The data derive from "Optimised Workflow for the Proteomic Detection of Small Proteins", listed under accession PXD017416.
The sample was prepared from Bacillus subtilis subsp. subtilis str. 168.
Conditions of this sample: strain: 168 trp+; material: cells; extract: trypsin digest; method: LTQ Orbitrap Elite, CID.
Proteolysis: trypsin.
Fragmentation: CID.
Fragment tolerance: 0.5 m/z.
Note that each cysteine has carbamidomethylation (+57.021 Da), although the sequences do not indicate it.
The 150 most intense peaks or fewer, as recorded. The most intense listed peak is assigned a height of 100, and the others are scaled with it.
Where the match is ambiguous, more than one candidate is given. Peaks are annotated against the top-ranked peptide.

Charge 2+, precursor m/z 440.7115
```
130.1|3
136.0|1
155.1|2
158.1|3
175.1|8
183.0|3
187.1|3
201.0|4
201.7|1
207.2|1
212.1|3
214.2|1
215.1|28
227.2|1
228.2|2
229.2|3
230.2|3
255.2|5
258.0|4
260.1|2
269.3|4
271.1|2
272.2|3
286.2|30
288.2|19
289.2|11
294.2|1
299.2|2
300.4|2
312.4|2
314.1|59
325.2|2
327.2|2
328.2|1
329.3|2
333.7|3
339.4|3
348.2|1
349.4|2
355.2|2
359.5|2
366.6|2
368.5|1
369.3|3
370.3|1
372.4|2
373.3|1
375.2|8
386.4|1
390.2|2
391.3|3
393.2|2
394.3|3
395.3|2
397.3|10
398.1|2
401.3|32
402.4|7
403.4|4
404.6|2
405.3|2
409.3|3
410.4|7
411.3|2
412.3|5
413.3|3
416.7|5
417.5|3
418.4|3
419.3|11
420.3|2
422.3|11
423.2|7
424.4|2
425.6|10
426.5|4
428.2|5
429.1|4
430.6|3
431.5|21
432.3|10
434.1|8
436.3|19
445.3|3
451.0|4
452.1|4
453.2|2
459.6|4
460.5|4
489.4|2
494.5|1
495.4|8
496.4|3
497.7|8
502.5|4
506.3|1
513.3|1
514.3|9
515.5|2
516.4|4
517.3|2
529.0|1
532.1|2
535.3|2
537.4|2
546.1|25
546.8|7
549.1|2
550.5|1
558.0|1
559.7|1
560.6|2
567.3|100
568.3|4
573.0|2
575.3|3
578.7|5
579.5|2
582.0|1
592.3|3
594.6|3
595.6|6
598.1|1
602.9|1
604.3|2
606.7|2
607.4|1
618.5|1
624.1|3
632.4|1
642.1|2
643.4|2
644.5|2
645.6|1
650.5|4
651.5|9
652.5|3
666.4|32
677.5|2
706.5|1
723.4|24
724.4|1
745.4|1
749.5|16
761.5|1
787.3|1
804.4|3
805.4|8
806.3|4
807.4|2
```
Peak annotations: 130.1 = a1 | 175.1 = y1 | 187.1 = a2 | 215.1 = b2 | 272.2 = y2-NH3 | 286.2 = a3 | 289.2 = y2 | 314.1 = b3 | 419.3 = y3-NH3 | 420.3 = y3-NH3 isotope | 436.3 = y3 | 445.3 = b4 | 567.3 = y4 | 568.3 = y4 isotope | 592.3 = b5 | 666.4 = y5 | 723.4 = y6 | 724.4 = y6 isotope
Assignment: [+26.0157]-MGVMFNR
Confidence in the match: moderate
Not ruled out: -